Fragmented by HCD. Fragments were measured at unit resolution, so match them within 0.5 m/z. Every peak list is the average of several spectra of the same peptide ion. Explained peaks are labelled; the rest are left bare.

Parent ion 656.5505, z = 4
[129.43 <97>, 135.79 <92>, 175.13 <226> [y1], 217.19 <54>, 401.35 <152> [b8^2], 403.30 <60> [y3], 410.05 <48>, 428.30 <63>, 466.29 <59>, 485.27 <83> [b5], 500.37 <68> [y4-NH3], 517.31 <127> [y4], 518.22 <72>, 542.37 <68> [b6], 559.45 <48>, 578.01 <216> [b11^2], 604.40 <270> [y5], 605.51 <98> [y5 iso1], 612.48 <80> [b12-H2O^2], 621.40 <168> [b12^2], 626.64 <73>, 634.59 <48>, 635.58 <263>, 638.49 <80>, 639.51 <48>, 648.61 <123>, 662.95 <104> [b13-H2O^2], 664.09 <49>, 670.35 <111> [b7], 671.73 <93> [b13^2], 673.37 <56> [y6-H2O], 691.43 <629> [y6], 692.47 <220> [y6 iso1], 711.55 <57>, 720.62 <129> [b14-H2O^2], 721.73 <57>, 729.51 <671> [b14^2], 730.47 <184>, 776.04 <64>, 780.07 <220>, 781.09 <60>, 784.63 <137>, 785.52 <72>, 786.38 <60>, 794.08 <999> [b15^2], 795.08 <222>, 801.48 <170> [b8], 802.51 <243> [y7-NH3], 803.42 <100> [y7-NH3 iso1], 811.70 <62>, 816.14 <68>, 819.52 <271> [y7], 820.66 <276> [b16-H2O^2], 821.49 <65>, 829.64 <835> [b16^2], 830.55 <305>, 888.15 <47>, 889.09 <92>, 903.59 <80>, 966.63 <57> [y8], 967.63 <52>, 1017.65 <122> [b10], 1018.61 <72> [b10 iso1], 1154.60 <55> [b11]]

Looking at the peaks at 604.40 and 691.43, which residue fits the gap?
The interval measures 87.03 and matches serine (S), residue mass 87.03.

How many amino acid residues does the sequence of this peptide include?
Residues: 24.

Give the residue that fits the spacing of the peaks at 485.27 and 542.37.
The separation is 57.10, consistent with glycine (G) at residue mass 57.02.

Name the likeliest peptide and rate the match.
RAGSIGQMSEHSTDEAFQSSNLDR
Probability correct: 99%
Next best: none close

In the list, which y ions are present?
y1, y3, y4, y5, y6, y7 and y8.

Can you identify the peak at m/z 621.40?
m/z 621.40 is labelled b12^2, which refers to the first 12 residues (RAGSIGQMSEHS), charge 2+.